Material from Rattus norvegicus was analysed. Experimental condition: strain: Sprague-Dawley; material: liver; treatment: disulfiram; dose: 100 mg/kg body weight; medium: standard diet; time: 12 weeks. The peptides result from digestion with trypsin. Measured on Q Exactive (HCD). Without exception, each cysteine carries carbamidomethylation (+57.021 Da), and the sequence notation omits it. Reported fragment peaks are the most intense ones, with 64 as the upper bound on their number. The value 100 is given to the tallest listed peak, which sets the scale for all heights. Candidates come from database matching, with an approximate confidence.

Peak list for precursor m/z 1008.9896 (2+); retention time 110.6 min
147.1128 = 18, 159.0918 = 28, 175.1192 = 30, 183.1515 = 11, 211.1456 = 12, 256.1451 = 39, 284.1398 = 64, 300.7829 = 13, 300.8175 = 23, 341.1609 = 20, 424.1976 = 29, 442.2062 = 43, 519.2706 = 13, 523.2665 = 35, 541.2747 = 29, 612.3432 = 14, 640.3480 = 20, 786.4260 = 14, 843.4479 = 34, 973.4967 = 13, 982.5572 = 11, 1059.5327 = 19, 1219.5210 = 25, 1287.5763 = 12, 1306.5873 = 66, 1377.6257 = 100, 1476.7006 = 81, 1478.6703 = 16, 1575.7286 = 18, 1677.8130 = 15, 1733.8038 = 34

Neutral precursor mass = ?
Computed: 2015.965 Da. Method: (m/z − 1.00728) × 2.

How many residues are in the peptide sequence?
19 residues in total.

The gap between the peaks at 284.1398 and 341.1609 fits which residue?
gap=57.0211; residue=glycine (G); residue mass=57.0215

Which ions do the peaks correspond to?
- 175.12: y(1)
- 519.27: y(4)
- 786.43: y(7)
- 843.45: y(8)
- 1059.53: y(10)
- 1306.59: y(12)
- 1377.63: y(13)
- 1476.70: y(14)
- 1733.80: y(17)
- 284.14: b(2)
- 341.16: b(3)
- 442.21: b(4)
- 541.27: b(5)
- 640.35: b(6)
- 424.20: b(4)-H2O
- 523.27: b(5)-H2O
- 256.15: a(2)
- 159.09: W immonium

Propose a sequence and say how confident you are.
1. PWGTVVASCSEGPGLCLAR, probability 99%

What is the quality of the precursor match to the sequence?
Calculated m/z: 1008.9851; error: +4.4 ppm.

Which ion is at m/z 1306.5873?
m/z 1306.5873 is identified as y(12), representing the last 12 residues (SCSEGPGLCLAR), charge 1+.